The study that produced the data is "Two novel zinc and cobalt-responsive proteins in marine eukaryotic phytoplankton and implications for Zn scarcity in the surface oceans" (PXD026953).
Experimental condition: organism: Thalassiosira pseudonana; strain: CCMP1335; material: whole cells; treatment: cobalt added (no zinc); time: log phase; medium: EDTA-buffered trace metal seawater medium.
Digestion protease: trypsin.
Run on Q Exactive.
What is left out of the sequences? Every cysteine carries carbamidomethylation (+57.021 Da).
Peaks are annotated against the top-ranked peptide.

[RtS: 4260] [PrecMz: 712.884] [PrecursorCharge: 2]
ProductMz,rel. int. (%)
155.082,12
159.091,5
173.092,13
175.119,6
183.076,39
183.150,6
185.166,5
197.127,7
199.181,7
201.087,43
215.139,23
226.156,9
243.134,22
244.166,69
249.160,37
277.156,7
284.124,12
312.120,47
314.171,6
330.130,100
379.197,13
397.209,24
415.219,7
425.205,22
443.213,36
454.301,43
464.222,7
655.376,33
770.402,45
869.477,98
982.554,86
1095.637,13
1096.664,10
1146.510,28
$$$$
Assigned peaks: 244.166 -> y2 +PK | 454.301 -> y4 +PL | 869.477 -> y8 | 982.554 -> y9 +I | 1095.637 -> y10 +I | 201.087 -> b2 +EA | 330.130 -> b3 +E | 443.213 -> b4 +I | 655.376 -> b6 +IV | 770.402 -> b7 +D | 226.156 -> y2-H2O | 183.076 -> b2-H2O | 312.120 -> b3-H2O | 425.205 -> b4-H2O | 173.092 -> a2 | 415.219 -> a4 | 215.139 -> int(EI-CO) | 243.134 -> int(EI) | 314.171 -> int(AEI)
Possible sequences:
1) EAEIIVDNSPLPK - 0.99
Mods: none | Chemical formula: C63H105N15O22 | Calculated monoisotopic mass: 1423.7559 Da | Matched intensity: 80% | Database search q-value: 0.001 | Termini: one end was not made by the enzyme | Residues the ladder does not order: E1-A2, N8-S9, P10-L11, P12-K13